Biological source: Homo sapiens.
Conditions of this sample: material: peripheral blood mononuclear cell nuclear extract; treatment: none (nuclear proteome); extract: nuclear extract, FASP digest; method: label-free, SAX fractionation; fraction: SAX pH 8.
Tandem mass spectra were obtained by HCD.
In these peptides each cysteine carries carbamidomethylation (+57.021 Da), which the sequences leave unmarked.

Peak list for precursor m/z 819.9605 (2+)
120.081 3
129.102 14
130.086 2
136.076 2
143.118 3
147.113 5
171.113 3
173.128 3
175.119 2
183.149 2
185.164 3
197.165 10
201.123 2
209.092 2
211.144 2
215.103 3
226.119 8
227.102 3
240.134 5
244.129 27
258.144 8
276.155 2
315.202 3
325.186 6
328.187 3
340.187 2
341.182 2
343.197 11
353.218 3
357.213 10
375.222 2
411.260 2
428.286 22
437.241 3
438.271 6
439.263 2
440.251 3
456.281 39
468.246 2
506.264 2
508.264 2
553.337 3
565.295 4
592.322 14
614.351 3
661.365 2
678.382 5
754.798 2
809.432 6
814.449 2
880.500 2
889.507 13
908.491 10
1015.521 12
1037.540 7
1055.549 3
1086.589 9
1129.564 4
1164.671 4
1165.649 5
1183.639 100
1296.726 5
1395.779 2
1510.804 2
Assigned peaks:
* 129.102 = y1-H2O
* 130.086 = y1-NH3
* 147.113 = y1
* 183.149 = int. IP-CO
* 211.144 = int. IP
* 215.103 = int. DV
* 226.119 = b2-H2O
* 227.102 = b2-NH3
* 244.129 = b2
* 258.144 = y2-H2O
* 276.155 = y2
* 315.202 = a3
* 325.186 = b3-H2O
* 328.187 = int. DVI
* 340.187 = int. PLE
* 343.197 = b3
* 357.213 = y3-H2O
* 375.222 = y3
* 428.286 = a4
* 437.241 = int. PPLE
* 438.271 = b4-H2O
* 456.281 = b4
* 468.246 = int. PLEQ
* 506.264 = y4
* 553.337 = b5
* 565.295 = int. PPLEQ
* 592.322 = y10^2
* 678.382 = int. PPLEQL
* 1086.589 = y9
* 1183.639 = y10
* 1296.726 = y11
* 1395.779 = y12
* 1510.804 = y13
Peptide matches:
* KDVIPPLEQLMVEK - 99%
Modified residues: none
Calculated monoisotopic mass: 1637.9062 Da
Protein: Rho GTPase-activating protein 15 (ARHGAP15, Q53QZ3)
Position in protein: 69-82
Species: Homo sapiens
Precursor neutral mass: 1637.906 Da
Order not fixed by the main ion series: P6-L10